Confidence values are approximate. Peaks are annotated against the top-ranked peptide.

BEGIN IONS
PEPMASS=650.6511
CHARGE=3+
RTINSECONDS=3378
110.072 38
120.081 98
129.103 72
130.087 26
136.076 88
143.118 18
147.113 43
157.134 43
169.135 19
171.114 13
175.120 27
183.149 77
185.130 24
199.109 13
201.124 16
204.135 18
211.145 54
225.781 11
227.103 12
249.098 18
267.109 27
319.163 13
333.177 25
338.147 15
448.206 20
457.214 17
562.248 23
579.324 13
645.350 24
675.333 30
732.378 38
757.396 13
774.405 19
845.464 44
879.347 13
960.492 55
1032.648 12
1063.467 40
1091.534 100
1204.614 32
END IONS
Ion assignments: [(147.113, "y(1) +K"), (333.177, "y(3) +GE"), (448.206, "y(4) +D"), (562.248, "y(5) +N"), (675.333, "y(6) +L"), (774.405, "y(7) +V"), (185.130, "b(2) +LA"), (1063.467, "b(10)"), (129.103, "y(1)-H2O"), (130.087, "y(1)-NH3"), (157.134, "a(2)")]
Leading candidate: LADAQNALEDIVLNDGEK with a sodium ion in place of a proton (+21.982 Da); the site is not settled [tentative]

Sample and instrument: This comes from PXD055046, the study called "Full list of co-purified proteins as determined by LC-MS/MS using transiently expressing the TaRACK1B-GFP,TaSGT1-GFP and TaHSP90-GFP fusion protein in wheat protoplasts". In terms of species, the sample is from Triticum aestivum. Protoplasts harvested 16 h after transfection, lysed, immunoprecipitated on beads, glycine elution; SDS lysis, overnight trypsin digestion, C18 desalting; nanoLC (Easy nLC) Q Exactive LC-MS/MS, data-dependent acquisition. Sample details: material: protoplasts; genotype: transient expression of TaSGT1-GFP; treatment: bait TaSGT1-GFP; time: 16 h after transfection; extract: immunoprecipitation eluate. Digestion was done with trypsin. Note that fragmentation was by HCD.